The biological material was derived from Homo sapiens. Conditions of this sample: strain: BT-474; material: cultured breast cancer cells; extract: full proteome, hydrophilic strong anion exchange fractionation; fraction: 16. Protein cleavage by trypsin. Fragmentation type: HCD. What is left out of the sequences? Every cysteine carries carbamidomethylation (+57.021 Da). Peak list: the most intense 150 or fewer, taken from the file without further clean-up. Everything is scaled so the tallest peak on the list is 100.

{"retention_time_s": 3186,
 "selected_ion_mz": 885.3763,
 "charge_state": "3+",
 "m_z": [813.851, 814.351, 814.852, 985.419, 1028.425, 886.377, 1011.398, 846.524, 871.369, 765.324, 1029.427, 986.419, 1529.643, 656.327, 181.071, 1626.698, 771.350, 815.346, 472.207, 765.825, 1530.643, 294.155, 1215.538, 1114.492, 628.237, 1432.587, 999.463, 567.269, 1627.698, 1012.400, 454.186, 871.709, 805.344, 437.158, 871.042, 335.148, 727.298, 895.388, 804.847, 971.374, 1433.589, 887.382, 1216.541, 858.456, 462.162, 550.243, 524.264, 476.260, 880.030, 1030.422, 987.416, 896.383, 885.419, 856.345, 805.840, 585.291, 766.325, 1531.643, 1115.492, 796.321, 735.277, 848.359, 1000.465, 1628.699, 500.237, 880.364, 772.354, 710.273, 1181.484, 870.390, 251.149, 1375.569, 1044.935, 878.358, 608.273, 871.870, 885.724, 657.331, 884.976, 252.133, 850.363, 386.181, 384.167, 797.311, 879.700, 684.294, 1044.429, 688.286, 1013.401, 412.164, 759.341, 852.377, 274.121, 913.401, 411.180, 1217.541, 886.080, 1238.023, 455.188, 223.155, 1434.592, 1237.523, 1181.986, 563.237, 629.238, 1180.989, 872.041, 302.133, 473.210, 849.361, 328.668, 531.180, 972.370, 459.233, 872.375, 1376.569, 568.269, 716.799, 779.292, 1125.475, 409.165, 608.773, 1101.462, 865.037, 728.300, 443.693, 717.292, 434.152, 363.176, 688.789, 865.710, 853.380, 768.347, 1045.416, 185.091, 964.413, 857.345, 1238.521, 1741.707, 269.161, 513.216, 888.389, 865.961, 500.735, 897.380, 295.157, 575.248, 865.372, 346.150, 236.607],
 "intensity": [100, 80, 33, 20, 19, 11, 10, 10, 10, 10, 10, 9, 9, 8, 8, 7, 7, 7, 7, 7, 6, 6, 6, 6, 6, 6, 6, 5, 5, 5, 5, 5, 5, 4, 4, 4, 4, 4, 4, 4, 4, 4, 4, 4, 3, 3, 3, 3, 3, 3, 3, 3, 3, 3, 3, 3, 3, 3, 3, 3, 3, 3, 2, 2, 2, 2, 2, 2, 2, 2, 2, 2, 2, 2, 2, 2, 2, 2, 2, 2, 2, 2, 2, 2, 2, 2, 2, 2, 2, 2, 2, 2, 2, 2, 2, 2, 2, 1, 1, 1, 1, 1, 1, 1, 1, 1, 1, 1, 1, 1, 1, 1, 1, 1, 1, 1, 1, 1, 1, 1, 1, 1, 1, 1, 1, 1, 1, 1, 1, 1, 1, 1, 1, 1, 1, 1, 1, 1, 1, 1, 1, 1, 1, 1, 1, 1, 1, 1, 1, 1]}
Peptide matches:
- [Carbamyl]-HLCICSVDPPGCTDIDDALHCR, 0.99
Elemental formula: C106H168N34O38S4
Calculated mass: 2653.1142 Da
Explained intensity: 74%
Protein match: Exosome complex exonuclease RRP44 (DIS3, Q9Y2L1)
Location: 472-493
Organism: Homo sapiens
Precursor neutral mass: 2653.107 Da
Residues the ladder does not order: S6-V7, C21-R22
Fragment assignments:
335.148: y2
472.207: y3
236.607: y3^2
585.291: y4
656.327: y5
328.668: y5^2
771.350: y6
386.181: y6^2
443.693: y7^2
999.463: y8
500.237: y8^2
1114.492: y9
1215.538: y10
608.273: y10^2
1375.569: y11
688.286: y11^2
1432.587: y12
716.799: y12^2
1529.643: y13
765.324: y13^2
1626.698: y14
813.851: y14^2
1741.707: y15
871.369: y15^2
964.413: y17^2
1044.429: y18^2
1180.989: y20^2
1237.523: y21^2
181.071: b1
294.155: b2
454.186: b3
567.269: b4
727.298: b5
913.401: b7
1028.425: b8
1125.475: b9
563.237: b9^2
804.847: y14-H2O^2
805.344: y14-NH3^2
796.321: b6-H2O
895.388: b7-H2O
879.700: prec-NH3^3
223.155: internal LH-CO
251.149: internal LH
252.133: internal PPG
274.121: internal LC
302.133: internal SVD
411.180: internal LHC
412.164: internal PPGC
434.152: internal CIC
462.162: internal CSVD
628.237: internal PPGCTD
295.157: b2 M+1
455.188: b3 M+1
473.210: y3 M+1
500.735: y8^2 M+1
568.269: b4 M+1
608.773: y10^2 M+1
629.238: internal PPGCTD M+1
657.331: y5 M+1
688.789: y11^2 M+1
728.300: b5 M+1
765.825: y13^2 M+1
766.325: y13^2 M+2
772.354: y6 M+1
805.840: y14-NH3^2 M+1
814.351: y14^2 M+1
814.852: y14^2 M+2
871.870: y15^2 M+1
872.375: y15^2 M+2
880.030: prec-NH3^3 M+1
880.364: prec-NH3^3 M+2
1000.465: y8 M+1
1029.427: b8 M+1
1030.422: b8 M+2
1044.935: y18^2 M+1
1115.492: y9 M+1
1181.484: y20^2 M+1
1181.986: y20^2 M+2
1216.541: y10 M+1
1217.541: y10 M+2
1238.023: y21^2 M+1
1238.521: y21^2 M+2
1376.569: y11 M+1
1433.589: y12 M+1
1434.592: y12 M+2
1530.643: y13 M+1
1531.643: y13 M+2
1627.698: y14 M+1
1628.699: y14 M+2